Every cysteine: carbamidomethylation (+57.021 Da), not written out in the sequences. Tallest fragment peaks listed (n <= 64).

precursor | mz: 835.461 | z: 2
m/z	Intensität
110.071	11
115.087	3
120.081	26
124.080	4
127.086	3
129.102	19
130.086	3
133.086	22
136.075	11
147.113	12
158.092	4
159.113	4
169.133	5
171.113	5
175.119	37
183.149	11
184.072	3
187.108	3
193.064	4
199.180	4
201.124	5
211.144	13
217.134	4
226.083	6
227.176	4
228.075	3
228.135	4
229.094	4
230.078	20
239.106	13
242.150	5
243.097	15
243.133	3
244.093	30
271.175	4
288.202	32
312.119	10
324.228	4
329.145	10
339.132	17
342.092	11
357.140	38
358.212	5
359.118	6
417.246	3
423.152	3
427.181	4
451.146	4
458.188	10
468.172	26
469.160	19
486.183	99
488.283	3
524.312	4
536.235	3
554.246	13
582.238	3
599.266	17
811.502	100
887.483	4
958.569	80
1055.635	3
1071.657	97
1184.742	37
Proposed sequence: [Formyl]-VDNEILFPIIAELR
Probability: 0.80
Could also be: nothing close
Precursor neutral mass: 1668.907 Da
Assigned peaks: F immonium = 120.081, y1-NH3 = 158.092, y1 = 175.119, int PI-CO = 183.149, int IL-CO = 199.180, int PI = 211.144, int NE-H2O = 226.083, int IL = 227.176, int DN = 230.078, b2 = 243.097, int EI = 243.133, int NE = 244.093, y2-NH3 = 271.175, y2 = 288.202, int PII = 324.228, a3 = 329.145, b3-H2O = 339.132, b3 = 357.140, int LFP = 358.212, int DNE = 359.118, y3 = 417.246, a4 = 458.188, b4-H2O = 468.172, b4-NH3 = 469.160, b4 = 486.183, y4 = 488.283, b5-NH3 = 582.238, b5 = 599.266, y7 = 811.502, y8 = 958.569, y9 = 1071.657, y10 = 1184.742

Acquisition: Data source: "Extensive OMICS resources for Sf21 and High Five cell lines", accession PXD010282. The study's record names Spodoptera frugiperda and Trichoplusia ni. Experimental condition: strain: Sf21; material: cells; extract: tryptic peptides, high pH reversed-phase prefractionated; method: MaxQuant Andromeda peak list, HCD FTMS. Digestion protease: trypsin. Peaks come from MaxQuant's processed lists, in which most multiply charged fragments are given as 1+.